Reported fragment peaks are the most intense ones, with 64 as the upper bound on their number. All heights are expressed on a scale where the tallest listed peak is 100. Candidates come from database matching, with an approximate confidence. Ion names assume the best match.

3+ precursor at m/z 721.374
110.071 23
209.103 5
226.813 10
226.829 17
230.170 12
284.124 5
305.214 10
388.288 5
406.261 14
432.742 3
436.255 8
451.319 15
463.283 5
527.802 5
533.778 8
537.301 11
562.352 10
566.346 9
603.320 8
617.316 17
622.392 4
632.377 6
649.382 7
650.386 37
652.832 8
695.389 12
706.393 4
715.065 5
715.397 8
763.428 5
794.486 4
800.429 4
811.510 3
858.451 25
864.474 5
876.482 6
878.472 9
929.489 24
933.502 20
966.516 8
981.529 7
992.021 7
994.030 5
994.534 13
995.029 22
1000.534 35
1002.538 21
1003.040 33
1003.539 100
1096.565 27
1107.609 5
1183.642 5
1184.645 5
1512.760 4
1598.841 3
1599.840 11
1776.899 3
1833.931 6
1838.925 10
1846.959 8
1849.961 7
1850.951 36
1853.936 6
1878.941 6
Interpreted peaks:
451.319,y1
566.346,y2
695.389,y3
858.451,y4
929.489,y5
533.778,y6++
436.255,b1
537.301,b2
650.386,b3
876.482,b5
933.502,b6
1096.565,b7
617.316,b8++
652.832,b9++
632.377,b3-H2O
622.392,a3
284.124,int PEG
110.071,Imm-H
305.214,whole tag
Peptide candidates:
1. (+304.21)-MTLPEGYHAYEDK(+304.21), confident
Formula: C85[13C]14H150N18[15N]4O29S
Theoretical neutral mass: 2161.1011 Da
Matched intensity: 35%
Backbone bonds with an ion: 11 of 12
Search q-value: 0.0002
Taxon: Bdellovibrio bacteriovorus
Measured neutral mass: 2161.100 Da
Order not shown by the fragments: P4-E5
Likely interfering peptide: (+304.21)-TGVSNTLENEFK(+304.21)GR, 3+, precursor 720.73. Ions: b2 463.283, b3 562.352, b4 649.382, b5 763.428, y4 811.510, b6 864.474, y7 1183.642, y11 1598.841

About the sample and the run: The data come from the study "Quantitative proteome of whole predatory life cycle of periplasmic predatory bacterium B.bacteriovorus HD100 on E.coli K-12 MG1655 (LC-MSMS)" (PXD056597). Taxon: Bdellovibrio bacteriovorus HD100. Proteolytic enzyme: trypsin. Run on Orbitrap Fusion Lumos.